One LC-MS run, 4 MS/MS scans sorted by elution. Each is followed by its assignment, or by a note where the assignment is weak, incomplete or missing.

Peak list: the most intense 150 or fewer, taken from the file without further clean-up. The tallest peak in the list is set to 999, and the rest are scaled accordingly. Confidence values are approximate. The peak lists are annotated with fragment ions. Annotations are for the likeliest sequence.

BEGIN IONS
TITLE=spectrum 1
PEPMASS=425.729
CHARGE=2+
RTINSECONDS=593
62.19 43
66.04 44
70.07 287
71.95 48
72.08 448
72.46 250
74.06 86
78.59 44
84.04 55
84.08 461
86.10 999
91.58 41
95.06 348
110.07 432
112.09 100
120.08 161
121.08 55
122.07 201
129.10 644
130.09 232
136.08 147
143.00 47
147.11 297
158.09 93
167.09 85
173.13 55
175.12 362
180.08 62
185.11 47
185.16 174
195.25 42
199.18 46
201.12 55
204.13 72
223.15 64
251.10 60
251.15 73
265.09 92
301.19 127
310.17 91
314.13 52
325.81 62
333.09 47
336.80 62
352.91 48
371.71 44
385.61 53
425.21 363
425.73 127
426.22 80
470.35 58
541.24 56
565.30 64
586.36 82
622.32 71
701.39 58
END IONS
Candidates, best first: unknown

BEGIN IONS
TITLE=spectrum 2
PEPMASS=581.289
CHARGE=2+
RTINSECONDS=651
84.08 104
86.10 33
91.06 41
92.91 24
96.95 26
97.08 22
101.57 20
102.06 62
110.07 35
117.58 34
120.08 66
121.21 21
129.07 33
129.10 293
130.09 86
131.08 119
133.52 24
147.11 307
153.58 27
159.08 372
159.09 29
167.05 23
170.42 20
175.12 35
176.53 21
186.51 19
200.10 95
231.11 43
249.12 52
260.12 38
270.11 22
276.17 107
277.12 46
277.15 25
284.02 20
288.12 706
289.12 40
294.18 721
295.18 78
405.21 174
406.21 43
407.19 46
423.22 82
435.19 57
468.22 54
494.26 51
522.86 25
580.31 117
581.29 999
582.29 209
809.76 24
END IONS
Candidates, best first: not identified

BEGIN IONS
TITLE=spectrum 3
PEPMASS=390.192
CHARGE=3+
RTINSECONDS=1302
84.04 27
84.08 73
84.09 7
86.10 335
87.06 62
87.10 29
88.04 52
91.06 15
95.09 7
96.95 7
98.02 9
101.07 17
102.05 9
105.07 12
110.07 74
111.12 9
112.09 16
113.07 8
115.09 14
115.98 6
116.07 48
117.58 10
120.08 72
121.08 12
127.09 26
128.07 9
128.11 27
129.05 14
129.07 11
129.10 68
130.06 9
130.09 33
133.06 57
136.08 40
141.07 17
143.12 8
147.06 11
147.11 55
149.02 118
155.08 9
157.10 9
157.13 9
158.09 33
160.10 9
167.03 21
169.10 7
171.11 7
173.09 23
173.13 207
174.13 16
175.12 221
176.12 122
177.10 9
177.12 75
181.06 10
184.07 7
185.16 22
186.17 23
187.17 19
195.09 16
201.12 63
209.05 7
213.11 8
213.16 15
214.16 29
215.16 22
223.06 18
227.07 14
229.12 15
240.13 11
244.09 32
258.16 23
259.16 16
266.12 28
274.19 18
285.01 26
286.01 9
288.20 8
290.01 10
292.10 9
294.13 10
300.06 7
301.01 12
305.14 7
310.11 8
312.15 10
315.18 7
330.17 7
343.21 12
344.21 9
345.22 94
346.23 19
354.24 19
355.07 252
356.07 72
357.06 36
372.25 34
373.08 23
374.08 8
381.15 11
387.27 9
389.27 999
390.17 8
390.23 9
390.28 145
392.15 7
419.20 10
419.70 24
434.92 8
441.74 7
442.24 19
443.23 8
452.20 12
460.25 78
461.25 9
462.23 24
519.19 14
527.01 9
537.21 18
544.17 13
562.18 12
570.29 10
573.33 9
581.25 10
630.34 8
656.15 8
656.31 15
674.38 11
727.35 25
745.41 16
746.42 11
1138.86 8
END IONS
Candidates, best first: not identified

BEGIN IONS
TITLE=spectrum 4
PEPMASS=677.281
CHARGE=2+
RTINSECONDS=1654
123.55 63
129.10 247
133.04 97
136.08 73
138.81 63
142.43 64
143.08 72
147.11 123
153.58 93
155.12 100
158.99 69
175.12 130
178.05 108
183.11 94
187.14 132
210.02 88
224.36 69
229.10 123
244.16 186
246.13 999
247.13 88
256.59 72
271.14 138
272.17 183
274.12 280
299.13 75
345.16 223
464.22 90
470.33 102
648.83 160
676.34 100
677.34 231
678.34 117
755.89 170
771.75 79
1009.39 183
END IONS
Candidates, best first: unknown

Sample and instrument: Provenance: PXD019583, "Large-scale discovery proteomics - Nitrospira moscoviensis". Sample: Nitrospira moscoviensis. Recorded for this sample: run type: fraction series; strain: M-1; genome: NZ_CP011801.1; material: cells; medium: NOB mineral salts medium with nitrite; setting: membrane bioreactor, steady state; extract: soluble protein fraction, high pH reversed-phase fractionated; fraction: high pH fraction 2. The digesting enzyme was trypsin. The instrument used was Q Exactive.